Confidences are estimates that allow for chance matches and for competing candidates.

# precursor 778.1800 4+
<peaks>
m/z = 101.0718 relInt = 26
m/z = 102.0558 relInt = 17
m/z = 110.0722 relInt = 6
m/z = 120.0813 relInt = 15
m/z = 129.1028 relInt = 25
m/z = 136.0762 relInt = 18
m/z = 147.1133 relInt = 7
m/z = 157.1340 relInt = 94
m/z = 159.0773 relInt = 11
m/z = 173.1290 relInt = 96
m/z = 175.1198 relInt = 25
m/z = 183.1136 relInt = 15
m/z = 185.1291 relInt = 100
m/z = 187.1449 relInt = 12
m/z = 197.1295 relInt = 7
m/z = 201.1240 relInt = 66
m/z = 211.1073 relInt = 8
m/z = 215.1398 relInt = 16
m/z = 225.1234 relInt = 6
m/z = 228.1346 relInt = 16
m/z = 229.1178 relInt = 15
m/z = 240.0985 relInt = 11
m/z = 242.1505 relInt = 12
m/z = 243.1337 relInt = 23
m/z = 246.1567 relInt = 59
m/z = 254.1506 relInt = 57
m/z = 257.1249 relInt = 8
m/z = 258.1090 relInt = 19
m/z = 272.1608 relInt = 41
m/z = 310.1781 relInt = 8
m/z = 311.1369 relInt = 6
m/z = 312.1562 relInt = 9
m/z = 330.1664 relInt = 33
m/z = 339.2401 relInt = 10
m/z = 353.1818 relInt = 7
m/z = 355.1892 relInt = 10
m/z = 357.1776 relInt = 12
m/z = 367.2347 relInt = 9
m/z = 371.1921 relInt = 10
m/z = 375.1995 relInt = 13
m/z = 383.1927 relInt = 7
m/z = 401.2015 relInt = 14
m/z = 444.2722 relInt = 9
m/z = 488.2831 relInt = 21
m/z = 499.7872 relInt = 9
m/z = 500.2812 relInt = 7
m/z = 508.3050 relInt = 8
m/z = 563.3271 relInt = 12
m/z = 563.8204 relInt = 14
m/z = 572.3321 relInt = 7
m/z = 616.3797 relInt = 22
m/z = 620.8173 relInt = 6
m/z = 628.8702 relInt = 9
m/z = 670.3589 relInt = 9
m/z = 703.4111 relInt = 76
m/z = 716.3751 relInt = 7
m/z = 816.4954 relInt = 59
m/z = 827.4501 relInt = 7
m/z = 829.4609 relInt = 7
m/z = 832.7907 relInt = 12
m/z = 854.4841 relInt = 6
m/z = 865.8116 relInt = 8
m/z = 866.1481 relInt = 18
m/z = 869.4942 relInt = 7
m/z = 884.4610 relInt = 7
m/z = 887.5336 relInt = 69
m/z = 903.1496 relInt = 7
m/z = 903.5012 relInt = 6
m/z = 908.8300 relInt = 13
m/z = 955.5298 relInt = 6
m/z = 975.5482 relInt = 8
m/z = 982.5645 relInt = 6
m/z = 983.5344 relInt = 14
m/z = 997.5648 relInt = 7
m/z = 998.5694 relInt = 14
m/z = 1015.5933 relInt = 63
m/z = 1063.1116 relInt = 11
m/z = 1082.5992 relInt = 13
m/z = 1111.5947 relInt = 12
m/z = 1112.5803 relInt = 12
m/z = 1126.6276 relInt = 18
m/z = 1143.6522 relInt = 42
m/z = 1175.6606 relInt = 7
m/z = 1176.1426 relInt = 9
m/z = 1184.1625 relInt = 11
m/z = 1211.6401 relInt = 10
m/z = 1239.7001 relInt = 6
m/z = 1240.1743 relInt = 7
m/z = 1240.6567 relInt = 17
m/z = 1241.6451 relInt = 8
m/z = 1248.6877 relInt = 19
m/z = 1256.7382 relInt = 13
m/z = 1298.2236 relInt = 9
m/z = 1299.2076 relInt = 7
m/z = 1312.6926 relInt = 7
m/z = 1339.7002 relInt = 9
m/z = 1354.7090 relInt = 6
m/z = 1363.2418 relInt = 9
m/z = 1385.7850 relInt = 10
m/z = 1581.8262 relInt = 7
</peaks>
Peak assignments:
175.1198: y1
246.1567: y2
375.1995: y3
488.2831: y4
616.3797: y5
703.4111: y6
816.4954: y7
887.5336: y8
444.2722: y8^2+
1015.5933: y9
508.3050: y9^2+
1143.6522: y10
572.3321: y10^2+
1256.7382: y11
628.8702: y11^2+
1385.7850: y12
1063.1116: y19^2+
1184.1625: y21^2+
1248.6877: y22^2+
832.7907: y22^3+
1298.2236: y23^2+
865.8116: y23^3+
908.8300: y24^3+
185.1291: b2
272.1608: b3
983.5344: b18^2+
1111.5947: b20^2+
998.5694: y9-NH3
499.7872: y9-NH3^2+
1126.6276: y10-NH3
563.3271: y10-H2O^2+
563.8204: y10-NH3^2+
1239.7001: y11-NH3
1175.6606: y21-NH3^2+
1240.1743: y22-NH3^2+
254.1506: b3-H2O
367.2347: b4-H2O
157.1340: a2
159.0773: AS internal
173.1290: SL-CO internal
183.1136: SL-H2O internal
201.1240: SL internal
211.1073: EV-H2O internal
215.1398: LE-CO internal
225.1234: LE-H2O internal
228.1346: VQ internal
229.1178: EV internal
240.0985: QE-H2O internal
242.1505: LQ internal
243.1337: LE internal
257.1249: QQ internal
258.1090: QE internal
312.1562: SLE-H2O internal
330.1664: SLE internal
353.1818: QEL-H2O internal
357.1776: VQE internal
371.1921: QEL internal
401.2015: ASLE internal
101.0718: imm(Q)
102.0558: imm(E)
866.1481: y23^3+ isotope
Suggested sequence: IASLEVENQSLRGVVQELQQAISKLEAR with an M+1 precursor
P(correct): 90%
Next best: -
Mods: none
Formula: C133H230N40O45
Calculated monoisotopic mass: 3107.6939 Da
Share of listed intensity explained: 81%
Cleavages seen: 19 of 27
Taxon: Homo sapiens
Measured neutral mass: 3108.691 Da (M+1 peak)
Residues whose order the peaks leave open: I1-A2, N8-Q9, S10-Q16

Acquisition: Species of origin: Homo sapiens. Sample conditions: material: peripheral blood mononuclear cells; treatment: inflammatory stimulation plus dexamethasone; extract: cytoplasmic proteins. The proteins underwent trypsin digestion. Method used for fragmentation: HCD.